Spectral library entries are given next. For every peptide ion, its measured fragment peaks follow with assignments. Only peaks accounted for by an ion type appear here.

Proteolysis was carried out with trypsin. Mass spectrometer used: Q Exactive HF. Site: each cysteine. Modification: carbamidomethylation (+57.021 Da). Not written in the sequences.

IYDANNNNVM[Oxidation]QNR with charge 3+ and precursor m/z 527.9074
175.119	23	y1
249.159	78	a2
272.135	10	y2-NH3
277.154	14	b2
392.180	17	b3
400.191	13	y3-NH3
417.220	54	y3
500.255	72	y4-CH4SO
564.256	100	y4
599.327	23	y5-CH4SO
663.331	14	y5
713.370	15	y6-CH4SO
777.355	14	y6
Assignment confidence: confident

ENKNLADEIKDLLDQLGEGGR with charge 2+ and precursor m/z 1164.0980
175.118	20	y1
228.135	13	int NL
289.161	24	y3
475.224	43	y5
599.312	22	b5
716.366	75	y7
831.398	18	y8
944.466	21	y9
1057.563	21	y10
1058.558	22	y10 isotope
1155.090	19	p-H2O²⁺
1155.592	100	b10
1172.594	47	y11
1300.686	23	y12
1542.813	23	y14
1657.824	47	y15
1841.973	22	y17
Assignment confidence: confident

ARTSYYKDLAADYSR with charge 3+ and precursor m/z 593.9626
175.119	50	y1
425.216	44	y3
493.240	45	b8²⁺
579.285	43	b5
611.279	55	y5
682.315	100	y6
742.354	46	b6
795.402	36	y7
Assignment confidence: confident